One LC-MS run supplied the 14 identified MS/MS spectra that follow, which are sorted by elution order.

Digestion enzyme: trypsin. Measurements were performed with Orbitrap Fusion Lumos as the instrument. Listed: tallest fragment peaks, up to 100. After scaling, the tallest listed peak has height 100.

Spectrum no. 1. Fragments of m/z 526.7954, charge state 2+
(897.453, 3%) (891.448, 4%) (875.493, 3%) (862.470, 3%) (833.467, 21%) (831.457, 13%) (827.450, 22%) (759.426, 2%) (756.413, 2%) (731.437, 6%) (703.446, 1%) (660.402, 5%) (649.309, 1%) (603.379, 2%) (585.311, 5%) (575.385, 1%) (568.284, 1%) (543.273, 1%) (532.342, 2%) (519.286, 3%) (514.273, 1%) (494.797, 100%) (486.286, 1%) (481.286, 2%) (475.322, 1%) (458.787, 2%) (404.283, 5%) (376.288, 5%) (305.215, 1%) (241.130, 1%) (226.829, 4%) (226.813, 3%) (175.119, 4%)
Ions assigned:
175.119	y1
649.309	y7
404.283	b1
475.322	b2
532.342	b3
603.379	b4
660.402	b5
731.437	b6
514.273	y6-CH4SO
585.311	y7-CH4SO
376.288	a1
575.385	a4
703.446	a6
494.797	parent-CH4SO++
305.215	whole tag
Candidates, best first:
* [+304.2071]-VAGAGAM[+15.9949]R, probability 90%
Modifications: a TMTpro tag on the N-terminus and oxidation on M7
Chemical formula: C37[13C]7H78N12[15N]2O13S
Calculated mass: 1051.5769 Da
Explained intensity: 61%
Residues whose order the peaks leave open: none

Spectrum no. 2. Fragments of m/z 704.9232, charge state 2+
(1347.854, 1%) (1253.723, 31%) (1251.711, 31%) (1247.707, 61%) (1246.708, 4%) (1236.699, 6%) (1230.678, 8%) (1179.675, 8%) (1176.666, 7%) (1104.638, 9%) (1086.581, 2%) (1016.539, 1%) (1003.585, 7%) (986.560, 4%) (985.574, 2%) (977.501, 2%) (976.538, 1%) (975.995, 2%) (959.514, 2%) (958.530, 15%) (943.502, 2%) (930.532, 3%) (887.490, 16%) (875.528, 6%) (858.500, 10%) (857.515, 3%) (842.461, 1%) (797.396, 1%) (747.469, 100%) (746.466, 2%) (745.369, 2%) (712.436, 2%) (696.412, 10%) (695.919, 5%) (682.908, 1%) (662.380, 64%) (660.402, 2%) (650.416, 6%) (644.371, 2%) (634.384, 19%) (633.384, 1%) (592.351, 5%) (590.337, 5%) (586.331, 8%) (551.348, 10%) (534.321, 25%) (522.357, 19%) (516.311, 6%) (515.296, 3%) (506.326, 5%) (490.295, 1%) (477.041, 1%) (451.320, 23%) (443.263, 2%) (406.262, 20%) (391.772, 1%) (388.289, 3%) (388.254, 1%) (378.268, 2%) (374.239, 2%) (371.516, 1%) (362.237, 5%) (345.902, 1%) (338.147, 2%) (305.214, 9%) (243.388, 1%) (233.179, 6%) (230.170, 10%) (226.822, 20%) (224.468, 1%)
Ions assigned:
451.320	y1
522.357	y2
650.416	y3
747.469	y4
374.239	y4++
875.528	y5
1003.585	y6
406.262	b1
534.321	b2
662.380	b3
887.490	b5
958.530	b6
633.384	y3-NH3
858.500	y5-NH3
986.560	y6-NH3
516.311	b2-H2O
644.371	b3-H2O
378.268	a1
506.326	a2
634.384	a3
930.532	a6
695.919	parent-H2O++
696.412	parent-NH3++
305.214	whole tag
Candidates, best first:
* [+304.2071]-TQQPQAK[+304.2071], probability 99%
Modifications: a TMTpro tag on the N-terminus and a TMTpro tag on K7
Chemical formula: C49[13C]14H107N13[15N]4O18
Calculated mass: 1407.8331 Da
Explained intensity: 58%
Residues whose order the peaks leave open: none

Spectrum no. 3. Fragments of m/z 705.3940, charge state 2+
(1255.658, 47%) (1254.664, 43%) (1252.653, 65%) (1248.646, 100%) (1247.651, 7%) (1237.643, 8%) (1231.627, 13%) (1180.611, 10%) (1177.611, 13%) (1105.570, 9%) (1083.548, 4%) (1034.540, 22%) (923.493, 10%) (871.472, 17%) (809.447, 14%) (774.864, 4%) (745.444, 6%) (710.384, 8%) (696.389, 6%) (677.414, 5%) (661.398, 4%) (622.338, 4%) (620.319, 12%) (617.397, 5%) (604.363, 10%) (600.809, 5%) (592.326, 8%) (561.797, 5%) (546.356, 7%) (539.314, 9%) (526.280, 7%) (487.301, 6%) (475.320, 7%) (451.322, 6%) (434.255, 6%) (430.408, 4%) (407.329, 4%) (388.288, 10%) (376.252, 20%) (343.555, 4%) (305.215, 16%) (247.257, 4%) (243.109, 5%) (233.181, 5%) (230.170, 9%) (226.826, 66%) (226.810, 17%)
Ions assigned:
487.301	y4
871.472	y9
1034.540	y10
376.252	b1
539.314	b2
710.384	b5
809.447	b6
923.493	b7
1105.570	b9-NH3
696.389	parent-H2O++
305.215	whole tag
Candidates, best first:
* [+304.2071]-AYGGGVNQALR, probability 99%
Modifications: a TMTpro tag on the N-terminus
Chemical formula: C55[13C]7H101N17[15N]2O18
Calculated mass: 1408.7748 Da
Explained intensity: 20%
Residues whose order the peaks leave open: Q8-R11

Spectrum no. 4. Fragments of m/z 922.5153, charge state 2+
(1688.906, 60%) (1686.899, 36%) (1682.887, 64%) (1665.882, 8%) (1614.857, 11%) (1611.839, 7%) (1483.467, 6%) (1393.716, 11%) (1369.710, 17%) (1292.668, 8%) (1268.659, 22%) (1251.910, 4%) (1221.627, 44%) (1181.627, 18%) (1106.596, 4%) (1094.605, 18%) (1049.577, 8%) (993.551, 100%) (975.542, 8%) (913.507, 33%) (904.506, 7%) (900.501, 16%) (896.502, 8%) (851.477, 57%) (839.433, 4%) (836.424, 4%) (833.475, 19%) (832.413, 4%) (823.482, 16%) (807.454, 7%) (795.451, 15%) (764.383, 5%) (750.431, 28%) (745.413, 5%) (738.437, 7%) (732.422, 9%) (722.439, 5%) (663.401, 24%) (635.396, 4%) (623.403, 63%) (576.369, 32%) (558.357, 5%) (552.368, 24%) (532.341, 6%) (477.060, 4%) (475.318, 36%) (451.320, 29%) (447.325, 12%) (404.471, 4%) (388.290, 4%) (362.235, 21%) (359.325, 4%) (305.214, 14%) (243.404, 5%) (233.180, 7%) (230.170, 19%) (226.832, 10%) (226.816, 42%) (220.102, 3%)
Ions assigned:
451.320	y1
552.368	y2
623.403	y3
738.437	y4
795.451	y5
896.502	y6
993.551	y7
1094.605	y8
1181.627	y9
1268.659	y10
1369.710	y11
362.235	b1
475.318	b2
576.369	b3
663.401	b4
750.431	b5
851.477	b6
1049.577	b8
1106.596	b9
1221.627	b10
1292.668	b11
1393.716	b12
975.542	y7-H2O
558.357	b3-H2O
732.422	b5-H2O
833.475	b6-H2O
447.325	a2
722.439	a5
823.482	a6
913.507	parent-H2O++
305.214	whole tag
Candidates, best first:
* [+304.2071]-GLTSSTPTGDATK[+304.2071], probability 99%
Modifications: a TMTpro tag on the N-terminus and a TMTpro tag on K13
Chemical formula: C66[13C]14H136N16[15N]4O28
Calculated mass: 1843.0184 Da
Explained intensity: 66%
Residues whose order the peaks leave open: none

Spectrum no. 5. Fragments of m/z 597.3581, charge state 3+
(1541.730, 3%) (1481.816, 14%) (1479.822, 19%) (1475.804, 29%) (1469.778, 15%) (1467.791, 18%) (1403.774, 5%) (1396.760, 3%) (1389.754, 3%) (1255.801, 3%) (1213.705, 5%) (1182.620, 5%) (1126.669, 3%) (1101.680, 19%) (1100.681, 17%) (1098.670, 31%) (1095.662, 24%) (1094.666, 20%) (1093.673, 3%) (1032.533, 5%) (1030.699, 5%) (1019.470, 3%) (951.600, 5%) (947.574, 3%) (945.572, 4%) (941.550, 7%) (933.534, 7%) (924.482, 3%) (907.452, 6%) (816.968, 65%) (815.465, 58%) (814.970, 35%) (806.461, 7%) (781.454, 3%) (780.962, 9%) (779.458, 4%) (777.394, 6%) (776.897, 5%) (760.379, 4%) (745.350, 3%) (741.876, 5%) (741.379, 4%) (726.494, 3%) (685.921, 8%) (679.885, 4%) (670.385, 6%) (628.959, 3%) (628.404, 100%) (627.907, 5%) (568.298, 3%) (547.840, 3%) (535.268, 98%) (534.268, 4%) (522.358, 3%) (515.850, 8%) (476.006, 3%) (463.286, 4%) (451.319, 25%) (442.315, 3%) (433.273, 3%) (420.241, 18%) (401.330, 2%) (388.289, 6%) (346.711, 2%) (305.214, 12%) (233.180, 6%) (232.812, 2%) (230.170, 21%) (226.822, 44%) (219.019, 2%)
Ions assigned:
451.319	y1
442.315	y2++
1030.699	y3
515.850	y3++
1255.801	y5
628.404	y5++
685.921	y6++
420.241	b1
535.268	b2
760.379	b4
907.452	b5
670.385	b6++
305.214	whole tag
Candidates, best first:
* [+304.2071]-DDPQFK[+304.2071]K[+304.2071], probability 99%
Modifications: a TMTpro tag on the N-terminus, a TMTpro tag on K6 and a TMTpro tag on K7
Chemical formula: C63[13C]21H135N13[15N]6O22
Calculated mass: 1789.0556 Da
Explained intensity: 33%
Residues whose order the peaks leave open: P3-Q4

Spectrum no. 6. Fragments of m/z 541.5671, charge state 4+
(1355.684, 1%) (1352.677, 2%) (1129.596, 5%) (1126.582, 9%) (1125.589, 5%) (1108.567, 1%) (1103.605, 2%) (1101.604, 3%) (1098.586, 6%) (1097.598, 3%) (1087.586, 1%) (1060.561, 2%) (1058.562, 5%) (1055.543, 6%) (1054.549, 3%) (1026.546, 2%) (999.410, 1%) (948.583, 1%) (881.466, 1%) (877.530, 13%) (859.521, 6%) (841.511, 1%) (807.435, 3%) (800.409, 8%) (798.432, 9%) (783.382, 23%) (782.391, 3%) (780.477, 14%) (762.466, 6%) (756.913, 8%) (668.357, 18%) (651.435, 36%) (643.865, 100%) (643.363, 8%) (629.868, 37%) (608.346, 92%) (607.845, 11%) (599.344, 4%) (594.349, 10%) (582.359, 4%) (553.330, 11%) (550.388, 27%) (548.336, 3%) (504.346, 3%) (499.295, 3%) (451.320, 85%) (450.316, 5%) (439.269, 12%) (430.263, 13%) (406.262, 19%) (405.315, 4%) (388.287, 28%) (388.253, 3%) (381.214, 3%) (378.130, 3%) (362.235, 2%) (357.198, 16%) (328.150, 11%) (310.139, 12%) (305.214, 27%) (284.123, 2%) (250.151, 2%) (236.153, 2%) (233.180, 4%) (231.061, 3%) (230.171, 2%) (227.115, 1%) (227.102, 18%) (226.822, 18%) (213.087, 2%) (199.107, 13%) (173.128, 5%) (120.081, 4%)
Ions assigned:
451.320	y1
550.388	y2
651.435	y3
780.477	y4
877.530	y5
439.269	y5++
406.262	b1
553.330	b2
668.357	b3
783.382	b4
608.346	b5++
643.865	b6++
756.913	b8++
807.435	b9++
762.466	y4-H2O
859.521	y5-H2O
430.263	y5-H2O++
599.344	b5-H2O++
798.432	b9-H2O++
199.107	int PE-CO
227.102	int PE
231.061	int DD
310.139	int PET-H2O
328.150	int PET
378.130	int FDD
504.346	int K[+304.2071]A
548.336	int DK[+304.2071]
120.081	imm(F)
305.214	whole tag
Candidates, best first:
* [+304.2071]-TFDDK[+304.2071]APETVK[+304.2071], probability 99%
Modifications: a TMTpro tag on the N-terminus, a TMTpro tag on K5 and a TMTpro tag on K11
Chemical formula: C79[13C]21H162N16[15N]6O29
Calculated mass: 2162.2405 Da
Explained intensity: 71%
Residues whose order the peaks leave open: none

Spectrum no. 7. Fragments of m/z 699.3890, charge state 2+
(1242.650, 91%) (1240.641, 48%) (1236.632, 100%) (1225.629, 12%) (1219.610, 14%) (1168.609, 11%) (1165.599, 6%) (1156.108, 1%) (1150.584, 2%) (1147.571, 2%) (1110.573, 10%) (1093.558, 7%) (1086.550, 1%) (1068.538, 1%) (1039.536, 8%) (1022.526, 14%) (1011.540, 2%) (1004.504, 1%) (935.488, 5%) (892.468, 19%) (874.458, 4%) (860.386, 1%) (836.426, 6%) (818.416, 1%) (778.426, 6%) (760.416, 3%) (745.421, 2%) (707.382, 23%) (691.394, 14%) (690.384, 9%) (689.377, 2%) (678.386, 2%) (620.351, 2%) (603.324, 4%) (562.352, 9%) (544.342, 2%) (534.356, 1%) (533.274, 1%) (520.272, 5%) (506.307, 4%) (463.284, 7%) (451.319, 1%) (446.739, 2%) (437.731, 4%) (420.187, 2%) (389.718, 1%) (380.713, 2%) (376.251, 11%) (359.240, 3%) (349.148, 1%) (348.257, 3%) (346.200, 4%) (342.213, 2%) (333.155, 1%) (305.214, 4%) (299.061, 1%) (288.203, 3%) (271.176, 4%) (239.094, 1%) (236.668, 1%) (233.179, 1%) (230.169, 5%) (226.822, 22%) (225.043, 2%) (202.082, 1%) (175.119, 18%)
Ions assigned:
175.119	y1
288.203	y2
359.240	y3
506.307	y4
620.351	y5
707.382	y6
836.426	y7
935.488	y8
1022.526	y9
376.251	b1
463.284	b2
562.352	b3
691.394	b4
778.426	b5
892.468	b6
1039.536	b7
1110.573	b8
271.176	y2-NH3
342.213	y3-NH3
603.324	y5-NH3
689.377	y6-H2O
818.416	y7-H2O
544.342	b3-H2O
760.416	b5-H2O
874.458	b6-H2O
348.257	a1
534.356	a3
1011.540	a7
690.384	parent-H2O++
333.155	int NFA
349.148	int SNF
420.187	int SNFA
305.214	whole tag
Candidates, best first:
* [+304.2071]-ASVESNFALR, probability 99%
Modifications: a TMTpro tag on the N-terminus
Chemical formula: C55[13C]7H101N15[15N]2O19
Calculated mass: 1396.7635 Da
Explained intensity: 37%
Residues whose order the peaks leave open: none

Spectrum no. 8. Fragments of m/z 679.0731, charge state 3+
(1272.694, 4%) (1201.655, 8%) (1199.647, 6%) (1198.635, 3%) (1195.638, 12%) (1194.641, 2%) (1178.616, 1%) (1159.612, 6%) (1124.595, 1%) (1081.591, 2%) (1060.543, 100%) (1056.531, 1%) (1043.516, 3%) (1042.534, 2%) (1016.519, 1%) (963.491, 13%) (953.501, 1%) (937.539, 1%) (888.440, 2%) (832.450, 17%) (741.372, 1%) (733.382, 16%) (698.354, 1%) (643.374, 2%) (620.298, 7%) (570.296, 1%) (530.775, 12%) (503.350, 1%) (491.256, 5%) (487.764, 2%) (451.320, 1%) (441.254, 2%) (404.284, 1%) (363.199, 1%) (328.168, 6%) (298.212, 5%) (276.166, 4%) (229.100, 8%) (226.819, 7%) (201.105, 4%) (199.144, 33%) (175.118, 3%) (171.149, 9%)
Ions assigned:
451.320	y1
404.284	b1
487.764	b6++
643.374	b9++
Candidates, best first:
* [+304.2071]-VSRDPDVVLLADK[+304.2071], probability 90%
Modifications: a TMTpro tag on the N-terminus and a TMTpro tag on K13
Chemical formula: C78[13C]14H157N19[15N]4O27
Calculated mass: 2034.1970 Da
Explained intensity: 2%
Residues whose order the peaks leave open: S2-D6, V7-L9, L10-D12

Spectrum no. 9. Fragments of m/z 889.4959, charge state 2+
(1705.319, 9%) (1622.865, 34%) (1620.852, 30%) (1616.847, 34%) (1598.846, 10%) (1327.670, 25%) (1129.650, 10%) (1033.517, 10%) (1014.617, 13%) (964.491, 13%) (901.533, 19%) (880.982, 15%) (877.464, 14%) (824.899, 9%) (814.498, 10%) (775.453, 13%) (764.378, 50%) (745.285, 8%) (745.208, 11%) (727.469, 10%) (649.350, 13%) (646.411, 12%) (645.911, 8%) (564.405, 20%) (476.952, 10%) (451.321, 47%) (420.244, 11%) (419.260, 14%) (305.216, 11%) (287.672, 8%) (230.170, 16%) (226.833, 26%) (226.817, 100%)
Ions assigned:
451.321	y1
564.405	y2
727.469	y3
814.498	y4
901.533	y5
1014.617	y6
1129.650	y7
419.260	b1
649.350	b3
764.378	b4
877.464	b5
964.491	b6
1327.670	b9
1033.517	b7-H2O
880.982	parent-NH3++
305.216	whole tag
Candidates, best first:
* [+304.2071]-NTEDLSSYLK[+304.2071], probability 99%
Modifications: a TMTpro tag on the N-terminus and a TMTpro tag on K10
Chemical formula: C66[13C]14H130N14[15N]4O26
Calculated mass: 1776.9755 Da
Explained intensity: 46%
Residues whose order the peaks leave open: T2-E3

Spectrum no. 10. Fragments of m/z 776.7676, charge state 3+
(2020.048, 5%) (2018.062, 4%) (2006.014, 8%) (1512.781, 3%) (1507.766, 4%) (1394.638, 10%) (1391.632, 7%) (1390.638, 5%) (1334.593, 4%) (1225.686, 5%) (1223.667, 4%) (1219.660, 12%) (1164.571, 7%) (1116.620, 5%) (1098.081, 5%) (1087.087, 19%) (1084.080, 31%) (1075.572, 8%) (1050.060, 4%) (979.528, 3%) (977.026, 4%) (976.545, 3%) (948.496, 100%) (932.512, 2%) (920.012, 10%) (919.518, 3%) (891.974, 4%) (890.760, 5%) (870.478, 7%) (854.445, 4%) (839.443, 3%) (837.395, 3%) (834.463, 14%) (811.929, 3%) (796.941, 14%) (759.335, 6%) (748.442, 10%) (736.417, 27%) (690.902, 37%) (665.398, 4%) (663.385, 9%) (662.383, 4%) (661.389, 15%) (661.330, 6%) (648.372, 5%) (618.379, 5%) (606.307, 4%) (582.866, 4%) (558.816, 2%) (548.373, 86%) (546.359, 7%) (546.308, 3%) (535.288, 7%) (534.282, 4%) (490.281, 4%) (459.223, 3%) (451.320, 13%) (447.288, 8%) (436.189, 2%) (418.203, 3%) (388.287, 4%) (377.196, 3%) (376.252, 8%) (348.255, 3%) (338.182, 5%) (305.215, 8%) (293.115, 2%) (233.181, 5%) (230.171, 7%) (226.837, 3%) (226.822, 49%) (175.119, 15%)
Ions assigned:
175.119	y1
377.196	y3
490.281	y4
736.417	y6
948.496	y8
1164.571	y10
834.463	y12++
891.974	y13++
977.026	y15++
376.252	b1
447.288	b2
546.359	b3
661.389	b4
582.866	b6++
690.902	b8++
796.941	b10++
870.478	b11++
920.012	b12++
976.545	b13++
348.255	a1
459.223	int PDFV
305.215	whole tag
Candidates, best first:
* [+304.2071]-AAVDAK[+304.2071]TDPDFVIMAR, probability 99%
Modifications: a TMTpro tag on the N-terminus and a TMTpro tag on K6
Chemical formula: C91[13C]14H172N22[15N]4O30S
Calculated mass: 2327.2804 Da
Explained intensity: 42%
Residues whose order the peaks leave open: A5-K6, T7-D8, P9-D10, M14-A15

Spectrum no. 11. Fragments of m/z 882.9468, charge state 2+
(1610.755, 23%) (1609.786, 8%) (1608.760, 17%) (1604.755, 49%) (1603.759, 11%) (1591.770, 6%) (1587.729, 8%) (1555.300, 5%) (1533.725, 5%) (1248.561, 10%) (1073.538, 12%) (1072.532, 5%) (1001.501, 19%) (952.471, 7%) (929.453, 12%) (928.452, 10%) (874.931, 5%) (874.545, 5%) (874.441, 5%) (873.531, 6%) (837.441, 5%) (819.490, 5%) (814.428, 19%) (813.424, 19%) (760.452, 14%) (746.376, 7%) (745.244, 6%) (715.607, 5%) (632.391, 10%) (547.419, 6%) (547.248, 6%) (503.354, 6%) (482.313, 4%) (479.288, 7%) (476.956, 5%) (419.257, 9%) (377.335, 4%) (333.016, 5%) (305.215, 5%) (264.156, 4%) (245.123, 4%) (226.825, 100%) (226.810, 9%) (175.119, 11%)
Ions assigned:
175.119	y1
813.424	y6
928.452	y7
419.257	b1
837.441	b5
952.471	b6
245.123	y2-NH3
305.215	whole tag
814.428	y6 iso1
929.453	y7 iso1
Candidates, best first:
* [+304.2071]-NVGFDDQLYFSR, probability 90%
Modifications: a TMTpro tag on the N-terminus
Chemical formula: C74[13C]7H118N18[15N]2O24
Calculated mass: 1763.8803 Da
Explained intensity: 20%
Residues whose order the peaks leave open: V2-D5, Q7-S11
Likely co-fragmented peptide: [+304.2071]-VVEQITLDGSNIAPSAPAAASSSR [z=3] - b2 503.354, b3 632.391, y8 746.376, b4 760.452, b5 873.531, y11 1001.501, y12 1072.532

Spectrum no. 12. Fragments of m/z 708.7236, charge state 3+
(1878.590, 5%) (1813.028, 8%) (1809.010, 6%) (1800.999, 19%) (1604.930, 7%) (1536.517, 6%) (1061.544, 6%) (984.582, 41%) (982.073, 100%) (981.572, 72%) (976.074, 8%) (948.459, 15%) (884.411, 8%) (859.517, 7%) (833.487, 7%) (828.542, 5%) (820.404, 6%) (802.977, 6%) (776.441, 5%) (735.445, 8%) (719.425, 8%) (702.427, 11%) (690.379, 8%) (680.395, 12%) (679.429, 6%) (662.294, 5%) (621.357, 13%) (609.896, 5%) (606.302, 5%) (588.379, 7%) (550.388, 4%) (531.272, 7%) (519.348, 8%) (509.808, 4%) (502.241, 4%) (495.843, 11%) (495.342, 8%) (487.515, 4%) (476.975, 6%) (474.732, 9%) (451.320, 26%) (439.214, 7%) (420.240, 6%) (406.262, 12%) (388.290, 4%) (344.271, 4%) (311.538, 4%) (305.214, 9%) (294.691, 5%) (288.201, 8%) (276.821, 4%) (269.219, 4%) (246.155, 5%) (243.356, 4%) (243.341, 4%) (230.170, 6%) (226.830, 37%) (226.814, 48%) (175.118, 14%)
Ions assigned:
451.320	y1
588.379	y2
294.691	y2++
735.445	y3
420.240	b1
606.302	b3
820.404	b5
948.459	b7
1061.544	b8
305.214	whole tag
Candidates, best first:
* [+304.2071]-DADVDGALAASVFHK[+304.2071], probability 90%
Modifications: a TMTpro tag on the N-terminus and a TMTpro tag on K15
Chemical formula: C82[13C]14H152N20[15N]4O29
Calculated mass: 2123.1508 Da
Explained intensity: 13%
Residues whose order the peaks leave open: A2-D3, V4-D5, G6-A7, A9-V12

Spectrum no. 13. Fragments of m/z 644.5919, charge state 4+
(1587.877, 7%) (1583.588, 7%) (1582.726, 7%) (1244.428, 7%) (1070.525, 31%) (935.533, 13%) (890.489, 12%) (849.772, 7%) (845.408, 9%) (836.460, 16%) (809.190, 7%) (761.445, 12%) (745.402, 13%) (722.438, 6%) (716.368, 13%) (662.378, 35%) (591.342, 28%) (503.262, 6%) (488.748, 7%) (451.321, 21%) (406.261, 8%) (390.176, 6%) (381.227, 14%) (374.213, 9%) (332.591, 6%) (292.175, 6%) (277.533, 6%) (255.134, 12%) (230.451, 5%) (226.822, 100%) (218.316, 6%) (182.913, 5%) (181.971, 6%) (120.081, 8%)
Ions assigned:
374.213	y3
716.368	y6
845.408	y7
1070.525	y9
406.261	b1
591.342	b3
662.378	b4
761.445	b5
890.489	b6
390.176	int FNQ
503.262	int LFNQ
120.081	imm(F)
Candidates, best first:
* [+304.2071]-TGQAVELFNQLPQELNDAQR, probability 90%
Modifications: a TMTpro tag on the N-terminus
Chemical formula: C105[13C]7H180N30[15N]2O37
Calculated mass: 2574.3363 Da
Explained intensity: 38%
Residues whose order the peaks leave open: G2-Q3, L7-L11, P12-Q13, L15-D17, A18-R20

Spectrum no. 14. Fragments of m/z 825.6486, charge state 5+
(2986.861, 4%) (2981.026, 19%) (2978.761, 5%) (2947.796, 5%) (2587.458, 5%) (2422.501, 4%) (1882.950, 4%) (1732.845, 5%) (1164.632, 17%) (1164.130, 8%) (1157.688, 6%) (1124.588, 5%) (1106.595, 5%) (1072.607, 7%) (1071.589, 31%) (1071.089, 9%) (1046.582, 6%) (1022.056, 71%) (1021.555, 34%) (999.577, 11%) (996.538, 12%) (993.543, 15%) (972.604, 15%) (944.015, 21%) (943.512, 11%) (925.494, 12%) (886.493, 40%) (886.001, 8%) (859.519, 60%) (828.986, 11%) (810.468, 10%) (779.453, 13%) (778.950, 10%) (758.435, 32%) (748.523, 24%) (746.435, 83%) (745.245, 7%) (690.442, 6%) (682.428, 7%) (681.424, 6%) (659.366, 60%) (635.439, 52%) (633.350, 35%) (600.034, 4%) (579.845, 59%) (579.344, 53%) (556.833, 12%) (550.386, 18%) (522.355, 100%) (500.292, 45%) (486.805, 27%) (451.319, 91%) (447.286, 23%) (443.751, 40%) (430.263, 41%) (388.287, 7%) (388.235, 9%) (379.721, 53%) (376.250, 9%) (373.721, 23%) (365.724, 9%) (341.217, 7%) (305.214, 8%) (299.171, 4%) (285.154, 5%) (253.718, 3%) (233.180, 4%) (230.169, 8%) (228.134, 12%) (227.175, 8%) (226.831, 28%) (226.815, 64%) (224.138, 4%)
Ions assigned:
451.319	y1
522.355	y2
635.439	y3
748.523	y4
376.250	b1
447.286	b2
659.366	b4
758.435	b5
886.493	b6
999.577	b7
341.217	int VQL
305.214	whole tag
Candidates, best first:
* [+304.2071]-AAPDVQLLMNDSQNDQSK[+304.2071]QNDQIDVLLAK[+304.2071], probability 90%
Modifications: a TMTpro tag on the N-terminus, a TMTpro tag on K18 and a TMTpro tag on K29
Chemical formula: C158[13C]21H298N42[15N]6O59S
Calculated mass: 4123.2041 Da
Explained intensity: 29%
Residues whose order the peaks leave open: P3-D4, L8-V25
Likely co-fragmented peptide: [+304.2071]-AEGALLINAVGVDDVK[+304.2071]QADEMVK[+304.2071] [z=4] - y2 550.386, b4 633.350, y3 681.424, b5 746.435, y4 810.468, b6 859.519, y5 925.494, b7 972.604, y6 996.538, y7 1124.588, b9 1157.688